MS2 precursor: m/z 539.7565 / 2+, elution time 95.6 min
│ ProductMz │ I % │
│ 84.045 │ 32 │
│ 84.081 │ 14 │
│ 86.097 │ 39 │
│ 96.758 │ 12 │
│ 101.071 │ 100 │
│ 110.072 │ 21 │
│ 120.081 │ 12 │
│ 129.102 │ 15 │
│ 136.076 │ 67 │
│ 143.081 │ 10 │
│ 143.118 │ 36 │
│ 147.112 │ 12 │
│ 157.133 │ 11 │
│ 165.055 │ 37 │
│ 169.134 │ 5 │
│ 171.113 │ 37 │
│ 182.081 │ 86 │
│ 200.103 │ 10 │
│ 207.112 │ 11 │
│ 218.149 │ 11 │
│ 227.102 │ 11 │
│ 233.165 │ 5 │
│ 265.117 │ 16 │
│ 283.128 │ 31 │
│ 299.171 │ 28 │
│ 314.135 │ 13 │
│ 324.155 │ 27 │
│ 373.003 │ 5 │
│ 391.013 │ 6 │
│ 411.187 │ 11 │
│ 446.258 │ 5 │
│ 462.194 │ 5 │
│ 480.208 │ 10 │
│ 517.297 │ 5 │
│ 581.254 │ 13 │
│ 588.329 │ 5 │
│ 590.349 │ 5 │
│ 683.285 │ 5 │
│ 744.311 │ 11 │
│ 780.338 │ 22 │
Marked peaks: 182.081 is y1 | 283.128 is y2 | 683.285 is y6 | 780.338 is y7 | 171.113 is b2 | 299.171 is b3 | 265.117 is y2-18 | 143.118 is a2 | 200.103 is int(AQ) | 227.102 is int(PE) | 314.135 is int(PES) | 324.155 is int(PPE) | 411.187 is int(PPES) | 84.045 is immonium E-18 | 101.071 is immonium Q | 136.076 is immonium Y
Putative peptide: VAQPPESSTY [0.99]
Mods: none
Molecular formula: C47H71N11O18
Matched intensity: 65%
Backbone bonds with an ion: 5 of 9
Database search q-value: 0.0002
From protein: UBC core domain-containing protein (TRIADDRAFT_63282, B3RVT1)
Stretches of unproven order: V1-A2, P5-S8

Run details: Sample source (organism): Trichoplax sp. H2. Sample conditions: material: whole animals. Enzyme used for proteolysis: trypsin. Acquisition: HCD on Q Exactive.